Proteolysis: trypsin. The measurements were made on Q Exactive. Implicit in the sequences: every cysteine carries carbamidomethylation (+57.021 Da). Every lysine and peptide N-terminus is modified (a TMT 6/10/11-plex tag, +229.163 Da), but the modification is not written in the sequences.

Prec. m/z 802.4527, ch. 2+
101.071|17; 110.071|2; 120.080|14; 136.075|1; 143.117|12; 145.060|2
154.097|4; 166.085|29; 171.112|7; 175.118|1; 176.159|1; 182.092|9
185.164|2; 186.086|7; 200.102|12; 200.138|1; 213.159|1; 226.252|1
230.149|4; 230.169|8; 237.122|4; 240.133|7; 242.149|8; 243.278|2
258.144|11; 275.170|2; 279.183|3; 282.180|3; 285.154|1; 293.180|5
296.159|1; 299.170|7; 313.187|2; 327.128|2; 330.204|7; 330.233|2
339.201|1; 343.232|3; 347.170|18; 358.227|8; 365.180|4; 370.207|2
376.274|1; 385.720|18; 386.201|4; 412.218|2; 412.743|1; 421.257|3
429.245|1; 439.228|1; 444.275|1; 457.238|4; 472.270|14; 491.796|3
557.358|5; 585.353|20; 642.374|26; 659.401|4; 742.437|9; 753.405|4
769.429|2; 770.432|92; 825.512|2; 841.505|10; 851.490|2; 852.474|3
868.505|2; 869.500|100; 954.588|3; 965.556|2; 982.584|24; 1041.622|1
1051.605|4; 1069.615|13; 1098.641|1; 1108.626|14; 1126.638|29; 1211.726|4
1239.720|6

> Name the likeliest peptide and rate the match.
QNLGQVISGIQAF - 99%

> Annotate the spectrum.
101.071 is Imm-Q | 120.080 is Imm-F | 143.117 is int LG-CO | 145.060 is int SG | 166.085 is y1+ | 171.112 is int LG | 185.164 is int VI-CO | 186.086 is int GQ | 200.102 is int QA | 213.159 is int VI | 230.169 is whole tag | 237.122 is y2+ | 240.133 is int ISG-H2O | 242.149 is int IQ | 258.144 is int ISG | 285.154 is int NLG | 299.170 is int LGQ | 313.187 is int IQA | 330.233 is a1+ | 347.170 is y3-H2O+ | 358.227 is b1+ | 365.180 is y3+ | 370.207 is int GIQA | 386.201 is int SGIQ | 444.275 is a2+ | 472.270 is b2+ | 557.358 is a3+ | 585.353 is b3+ | 642.374 is b4+ | 742.437 is a5+ | 753.405 is b5-NH3+ | 770.432 is b5+ | 841.505 is a6+ | 851.490 is b6-H2O+ | 852.474 is b6-NH3+ | 869.500 is b6+ | 954.588 is a7+ | 965.556 is b7-NH3+ | 982.584 is b7+ | 1041.622 is a8+ | 1051.605 is b8-H2O+ | 1069.615 is b8+ | 1098.641 is a9+ | 1108.626 is b9-H2O+ | 1126.638 is b9+ | 1211.726 is a10+ | 1239.720 is b10+

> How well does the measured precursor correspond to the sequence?
Error in ppm: -1.5 (calculated m/z 802.4539).

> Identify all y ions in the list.
y1, y2 and y3.